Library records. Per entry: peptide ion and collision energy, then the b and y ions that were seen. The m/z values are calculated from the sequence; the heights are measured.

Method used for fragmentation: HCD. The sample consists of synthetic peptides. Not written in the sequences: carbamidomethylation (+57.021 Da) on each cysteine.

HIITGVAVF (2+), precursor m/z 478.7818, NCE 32
791.4774:8 (b8)
692.4090:100 (b7)
621.3719:64 (b6)
522.3035:26 (b5)
465.2820:4 (b4)
364.2343:13 (b3)
346.7081:3 (b7^2+)
311.1896:3 (b6^2+)
265.1547:15 (y2)
251.1503:22 (b2)
166.0863:64 (y1)

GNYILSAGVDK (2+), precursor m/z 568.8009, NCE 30
965.5302:15 (y9)
802.4669:39 (y8)
689.3828:100 (y7)
576.2988:47 (y6)
561.3031:1 (b5)
489.2667:13 (y5)
483.2687:1 (y9^2+)
448.2191:8 (b4)
418.2296:10 (y4)
361.2082:2 (y3)
335.1350:43 (b3)
262.1397:12 (y2)
172.0717:28 (b2)
147.1128:3 (y1)

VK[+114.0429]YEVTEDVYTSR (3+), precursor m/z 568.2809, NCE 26
1177.5735:6 (b9)
1078.5051:30 (b8)
970.4476:8 (y8)
963.4782:5 (b7)
869.4000:18 (y7)
834.4356:14 (b6)
740.3574:45 (y6)
733.3879:36 (b5)
634.3195:16 (b4)
625.3304:21 (y5)
589.2904:1 (b9^2+)
539.7562:14 (b8^2+)
535.2617:2 (y9^2+)
526.2620:100 (y4)
505.2769:3 (b3)
485.7274:4 (y8^2+)
482.2427:3 (b7^2+)
417.7214:7 (b6^2+)
367.1976:1 (b5^2+)
363.1987:26 (y3)
342.2136:6 (b2)
313.1689:3 (y5^2+)
263.6346:4 (y4^2+)
262.1510:6 (y2)
175.1190:2 (y1)

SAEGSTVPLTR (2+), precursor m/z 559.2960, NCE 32
959.5156:18 (y9)
830.4730:54 (y8)
773.4516:18 (y7)
686.4196:25 (y6)
585.3719:18 (y5)
486.3035:100 (y4)
432.1725:2 (b5)
389.2507:2 (y3)
345.1405:4 (b4)
288.1190:9 (b3)
276.1666:2 (y2)
175.1190:4 (y1)
159.0764:42 (b2)